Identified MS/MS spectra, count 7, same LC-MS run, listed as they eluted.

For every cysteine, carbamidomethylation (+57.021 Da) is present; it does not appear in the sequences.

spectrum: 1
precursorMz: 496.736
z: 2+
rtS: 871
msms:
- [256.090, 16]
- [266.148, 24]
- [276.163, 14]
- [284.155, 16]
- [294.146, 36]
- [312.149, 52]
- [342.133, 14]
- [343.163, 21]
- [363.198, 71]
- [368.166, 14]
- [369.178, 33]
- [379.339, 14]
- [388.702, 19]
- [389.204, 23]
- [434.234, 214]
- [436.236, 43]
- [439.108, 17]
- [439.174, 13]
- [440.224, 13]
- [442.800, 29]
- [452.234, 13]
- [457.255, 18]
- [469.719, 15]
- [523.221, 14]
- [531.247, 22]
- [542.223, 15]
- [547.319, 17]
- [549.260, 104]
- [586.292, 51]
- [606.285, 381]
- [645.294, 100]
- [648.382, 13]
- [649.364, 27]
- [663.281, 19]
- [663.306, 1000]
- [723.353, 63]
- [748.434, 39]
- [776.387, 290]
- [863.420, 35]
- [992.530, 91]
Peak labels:
276.163,y2
343.163,internal LGGD
363.198,y3
369.178,b4-H2O
434.234,y4
531.247,y5-H2O
549.260,y5
606.285,y6
645.294,y7-H2O
663.306,y7
776.387,y8
863.420,y9
Best hit: ESLGGDASTR, very strong
Taxon: Caulobacter vibrioides | Neutral mass: 991.457 Da | Order not fixed by the main ion series: T9-R10

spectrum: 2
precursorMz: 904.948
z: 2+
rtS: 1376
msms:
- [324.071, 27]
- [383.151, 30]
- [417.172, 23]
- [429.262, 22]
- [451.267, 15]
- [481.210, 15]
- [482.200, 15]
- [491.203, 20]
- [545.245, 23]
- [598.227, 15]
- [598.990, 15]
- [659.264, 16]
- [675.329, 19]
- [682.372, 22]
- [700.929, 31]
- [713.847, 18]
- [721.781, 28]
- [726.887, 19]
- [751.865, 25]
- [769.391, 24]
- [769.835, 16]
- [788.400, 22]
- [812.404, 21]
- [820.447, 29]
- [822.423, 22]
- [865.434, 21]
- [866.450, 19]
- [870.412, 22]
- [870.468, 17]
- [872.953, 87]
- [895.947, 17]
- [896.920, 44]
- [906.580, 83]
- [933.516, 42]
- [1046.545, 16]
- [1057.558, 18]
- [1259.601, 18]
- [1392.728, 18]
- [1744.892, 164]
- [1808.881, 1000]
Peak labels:
417.172,b5
659.264,b8-NH3
812.404,y15++
820.447,y6
895.947,parent-H2O++
933.516,y7
1392.728,y12
1808.881,parent
Best hit: NASGSTGTAELRLEM(+15.99)QK, strong
Taxon: Caulobacter vibrioides | Neutral mass: 1807.881 Da | Order not fixed by the main ion series: N1-A2, S3-S5, T6-E10, R12-K17

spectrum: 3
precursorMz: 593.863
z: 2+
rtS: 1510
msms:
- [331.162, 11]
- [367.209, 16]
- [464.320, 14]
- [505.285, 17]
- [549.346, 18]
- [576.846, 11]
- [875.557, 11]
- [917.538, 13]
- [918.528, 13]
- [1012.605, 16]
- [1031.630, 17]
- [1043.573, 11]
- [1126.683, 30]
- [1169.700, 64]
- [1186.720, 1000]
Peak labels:
367.209,b3-NH3
505.285,y4-NH3
875.557,b8
917.538,y8
1012.605,b9
1186.720,parent
Best hit: RINPLAPIHR, strong
Taxon: Caulobacter vibrioides | Neutral mass: 1185.711 Da | Order not fixed by the main ion series: R1-I2, N3-I8

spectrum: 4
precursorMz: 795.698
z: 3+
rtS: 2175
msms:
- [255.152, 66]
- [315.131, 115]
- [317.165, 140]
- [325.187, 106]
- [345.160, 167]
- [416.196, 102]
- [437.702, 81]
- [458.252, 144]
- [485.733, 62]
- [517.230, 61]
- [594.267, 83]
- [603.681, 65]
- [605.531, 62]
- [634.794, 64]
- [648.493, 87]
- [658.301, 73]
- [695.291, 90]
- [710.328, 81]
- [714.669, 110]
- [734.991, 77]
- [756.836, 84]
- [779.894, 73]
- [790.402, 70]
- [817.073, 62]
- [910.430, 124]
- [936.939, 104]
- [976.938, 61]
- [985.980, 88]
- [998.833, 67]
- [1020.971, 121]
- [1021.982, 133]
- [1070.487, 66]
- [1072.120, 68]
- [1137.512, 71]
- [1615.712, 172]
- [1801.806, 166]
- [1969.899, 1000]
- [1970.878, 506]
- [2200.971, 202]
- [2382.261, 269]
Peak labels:
317.165,a3
345.160,b3
416.196,b4
458.252,y3
976.938,y17-NH3++
1020.971,y18++
1615.712,y14
1801.806,y15
1969.899,y17
2200.971,y19
Best hit: LACAPAWEASNYAAQAHDPWR, strong
Taxon: Caulobacter vibrioides | Neutral mass: 2384.072 Da | Order not fixed by the main ion series: L1-A2, P5-A6, E8-D18, P19-R21

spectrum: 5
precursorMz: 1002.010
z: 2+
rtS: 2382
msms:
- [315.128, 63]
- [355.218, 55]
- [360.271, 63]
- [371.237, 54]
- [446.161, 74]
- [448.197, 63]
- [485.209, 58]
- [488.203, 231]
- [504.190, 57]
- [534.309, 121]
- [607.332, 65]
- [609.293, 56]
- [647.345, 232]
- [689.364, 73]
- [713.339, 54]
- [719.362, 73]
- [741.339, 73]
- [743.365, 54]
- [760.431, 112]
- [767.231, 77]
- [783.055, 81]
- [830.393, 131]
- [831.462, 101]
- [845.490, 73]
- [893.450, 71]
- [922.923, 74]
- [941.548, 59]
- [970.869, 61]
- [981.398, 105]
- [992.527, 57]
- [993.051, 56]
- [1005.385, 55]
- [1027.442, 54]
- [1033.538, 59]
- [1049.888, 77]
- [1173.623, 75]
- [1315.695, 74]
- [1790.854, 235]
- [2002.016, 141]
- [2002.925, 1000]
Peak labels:
315.128,internal AEN
488.203,b5
647.345,y6
741.339,b8-H2O
760.431,y7
830.393,b9
831.462,y8
1173.623,y11
1315.695,y13
Best hit: DETAASLAAENVALNGLTSR, strong
Taxon: Caulobacter vibrioides | Neutral mass: 2002.005 Da | Order not fixed by the main ion series: D1-A5, S6-L7, E10-V12, N15-R20

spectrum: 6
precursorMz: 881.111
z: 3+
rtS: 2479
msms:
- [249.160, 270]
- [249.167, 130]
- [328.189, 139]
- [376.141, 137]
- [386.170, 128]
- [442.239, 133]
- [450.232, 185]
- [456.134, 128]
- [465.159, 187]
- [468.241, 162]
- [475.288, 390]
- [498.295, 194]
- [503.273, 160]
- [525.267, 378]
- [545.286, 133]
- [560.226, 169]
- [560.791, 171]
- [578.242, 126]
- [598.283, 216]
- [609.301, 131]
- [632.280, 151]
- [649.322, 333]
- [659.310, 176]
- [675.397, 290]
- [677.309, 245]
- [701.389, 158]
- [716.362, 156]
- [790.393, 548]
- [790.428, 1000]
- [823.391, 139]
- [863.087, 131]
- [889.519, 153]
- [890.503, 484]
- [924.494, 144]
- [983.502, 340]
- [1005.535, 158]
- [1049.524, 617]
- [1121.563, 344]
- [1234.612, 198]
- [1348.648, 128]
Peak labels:
249.160,a2
465.159,internal YEGD
475.288,y4
525.267,y9++
560.226,b5-H2O
560.791,y10++
578.242,b5
609.301,y12-NH3++
659.310,b6-H2O
675.397,y6
677.309,b6
790.393,b7
790.428,y7
1049.524,y9
1234.612,y12
1348.648,y13
Best hit: LYEGDVLTLTSTNGGACVDSLNITK, strong
Taxon: Caulobacter vibrioides | Neutral mass: 2640.311 Da | Order not fixed by the main ion series: L1-D5, T8-T12, C17-V18, S20-L21, N22-K25

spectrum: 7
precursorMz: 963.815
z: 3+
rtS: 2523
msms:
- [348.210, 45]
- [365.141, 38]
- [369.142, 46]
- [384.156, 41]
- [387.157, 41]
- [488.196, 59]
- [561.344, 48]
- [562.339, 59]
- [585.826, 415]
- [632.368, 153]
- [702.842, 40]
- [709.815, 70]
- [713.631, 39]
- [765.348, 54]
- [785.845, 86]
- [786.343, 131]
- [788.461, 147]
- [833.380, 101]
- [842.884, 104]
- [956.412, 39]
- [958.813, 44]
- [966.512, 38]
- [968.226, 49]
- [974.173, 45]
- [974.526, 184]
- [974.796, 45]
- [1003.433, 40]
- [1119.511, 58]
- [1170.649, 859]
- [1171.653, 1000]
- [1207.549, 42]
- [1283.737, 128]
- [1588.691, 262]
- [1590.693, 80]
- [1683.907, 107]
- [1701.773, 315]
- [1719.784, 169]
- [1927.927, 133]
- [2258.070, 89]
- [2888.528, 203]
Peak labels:
561.344,y5
585.826,y12++
632.368,y6
709.815,b13++
788.461,y8
974.526,y10
1119.511,b10
1170.649,y12
1171.653,y12 M+1
1283.737,y13
1588.691,b15-H2O
1683.907,y17
1701.773,b16-H2O
1719.784,b16
2258.070,b22
Best hit: GFVLHTDDFSSPDSTLPVADGVALTATR, strong
Taxon: Caulobacter vibrioides | Neutral mass: 2888.423 Da | Order not fixed by the main ion series: G1-S10, P12-D13, S14-T15, P17-V18, A19-D20, G21-V22, L24-R28

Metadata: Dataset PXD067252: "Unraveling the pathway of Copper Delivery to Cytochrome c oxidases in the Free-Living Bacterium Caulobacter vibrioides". The sample was taken from Caulobacter vibrioides NA1000. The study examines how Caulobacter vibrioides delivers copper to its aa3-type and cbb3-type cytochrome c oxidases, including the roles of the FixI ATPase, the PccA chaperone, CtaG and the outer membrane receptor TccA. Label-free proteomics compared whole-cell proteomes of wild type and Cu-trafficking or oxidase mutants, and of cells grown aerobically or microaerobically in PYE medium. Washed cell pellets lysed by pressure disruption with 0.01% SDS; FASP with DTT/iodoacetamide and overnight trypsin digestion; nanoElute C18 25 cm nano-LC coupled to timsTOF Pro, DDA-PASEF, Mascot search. The sample: strain: NA1000; material: whole cells. The digest was prepared with trypsin. The measurements were made on timsTOF Pro.